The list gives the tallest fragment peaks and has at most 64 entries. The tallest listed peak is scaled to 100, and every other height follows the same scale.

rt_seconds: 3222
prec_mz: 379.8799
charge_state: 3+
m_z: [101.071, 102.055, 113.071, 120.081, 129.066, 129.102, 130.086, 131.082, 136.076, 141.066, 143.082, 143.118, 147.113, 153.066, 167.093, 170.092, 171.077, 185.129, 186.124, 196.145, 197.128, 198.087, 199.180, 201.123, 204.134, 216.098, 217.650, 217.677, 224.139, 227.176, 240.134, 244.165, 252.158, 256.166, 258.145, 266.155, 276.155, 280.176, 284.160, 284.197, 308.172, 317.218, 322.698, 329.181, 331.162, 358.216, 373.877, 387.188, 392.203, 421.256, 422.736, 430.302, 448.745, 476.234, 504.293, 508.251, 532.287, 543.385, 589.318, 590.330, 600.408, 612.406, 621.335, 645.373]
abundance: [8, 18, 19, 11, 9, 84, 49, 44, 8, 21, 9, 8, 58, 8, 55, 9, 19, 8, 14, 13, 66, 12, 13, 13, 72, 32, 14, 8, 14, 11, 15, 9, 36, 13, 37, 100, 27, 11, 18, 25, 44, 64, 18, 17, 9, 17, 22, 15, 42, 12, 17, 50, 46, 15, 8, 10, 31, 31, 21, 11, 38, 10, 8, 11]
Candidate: QLLH[Carbamidomethyl]LAEEK
Est. probability: 90%
Formula: C50H84N14O16
Precursor error: -1.0 ppm
Backbone bonds with an ion: 6 of 8
Precursor neutral mass: 1136.618 Da
Order taken from the database: Q1-L2, A6-E7
Assigned peaks: 101.071 = a1 | 102.055 = immonium E | 129.102 = y1-H2O | 130.086 = y1-NH3 | 147.113 = y1 | 224.139 = b2-H2O | 258.145 = y2-H2O | 266.155 = b4-H2O(2+) | 276.155 = y2 | 322.698 = b5-H2O(2+) | 358.216 = b6-H2O(2+) | 373.877 = precursor-H2O(3+) | 387.188 = y3-H2O | 392.203 = y6(2+) | 421.256 = int(LLH[Carbamidomethyl]) | 422.736 = b7-H2O(2+) | 448.745 = y7(2+) | 476.234 = y4 | 508.251 = int(H[Carbamidomethyl]LAE) | 532.287 = b4-NH3 | 589.318 = y5 | 645.373 = b5-NH3

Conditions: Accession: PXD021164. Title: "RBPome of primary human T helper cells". The sample is from Homo sapiens. Sample conditions: material: CD4+ T helper cells (TH0 culture); treatment: UV crosslinking; extract: oligo-dT RNA interactome capture eluate, RNase treated. Protease used: trypsin. Which instrument and fragmentation? Q Exactive HF and HCD.